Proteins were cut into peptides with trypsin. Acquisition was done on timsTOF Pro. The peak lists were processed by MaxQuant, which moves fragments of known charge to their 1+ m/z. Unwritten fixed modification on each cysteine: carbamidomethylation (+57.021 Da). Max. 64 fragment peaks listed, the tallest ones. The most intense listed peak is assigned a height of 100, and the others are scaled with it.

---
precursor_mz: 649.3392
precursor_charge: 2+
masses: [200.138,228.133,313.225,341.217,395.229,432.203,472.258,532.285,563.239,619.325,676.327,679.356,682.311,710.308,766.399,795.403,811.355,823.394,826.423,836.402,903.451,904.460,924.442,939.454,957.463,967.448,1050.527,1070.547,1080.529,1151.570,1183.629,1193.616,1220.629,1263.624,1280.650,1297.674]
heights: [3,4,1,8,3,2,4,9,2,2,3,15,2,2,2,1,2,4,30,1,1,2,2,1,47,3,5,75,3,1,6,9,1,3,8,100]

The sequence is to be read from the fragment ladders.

The precursor, m/z 649.3392 with charge state 2+, has neutral mass 1296.664 Da.

y series (read from the C-terminus; start 19.018, water plus a proton):
y(n) 395.229: +376.211 = a gap, left open
y(n) 532.285: +137.056 = H
y(n) 679.356: +147.071 = F
y(n) 826.423: +147.067 = F
y(n) 957.463: +131.040 = M
y(n) 1070.547: +113.084 = L/I
y(n) 1183.629: +113.082 = L/I
How far from the last y ion to MH+? 114.04 = N

The b ions, taken from the N-terminus, build up from a proton (1.007):
b2 228.133: +227.126 = a mass that would fit A + R, or L/I + N, or Q + V
b3 341.217: +113.084 = L/I
b4 472.258: +131.041 = M
b5 619.325: +147.067 = F
b6 766.399: +147.074 = F
b7 903.451: +137.052 = H
b8 1050.527: +147.076 = F
b9 1151.570: +101.043 = T
What remains between the final b ion and the whole peptide (MH+, less water)? 128.09 = K

So the match is NILMFFHFTK, and its mass works out to 1296.669 Da. The steps do not tell L from I, so the letters chosen there are not shown by the ladders.

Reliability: 99%
What each peak is: [(200.138, "a2"), (228.133, "b2"), (313.225, "a3"), (341.217, "b3"), (395.229, "y3"), (432.203, "FFH internal"), (472.258, "b4"), (532.285, "y4"), (563.239, "MFFH internal"), (619.325, "b5"), (679.356, "y5"), (766.399, "b6"), (826.423, "y6"), (903.451, "b7"), (939.454, "y7-H2O"), (957.463, "y7"), (1050.527, "b8"), (1070.547, "y8"), (1151.570, "b9"), (1183.629, "y9"), (1297.674, "precursor")]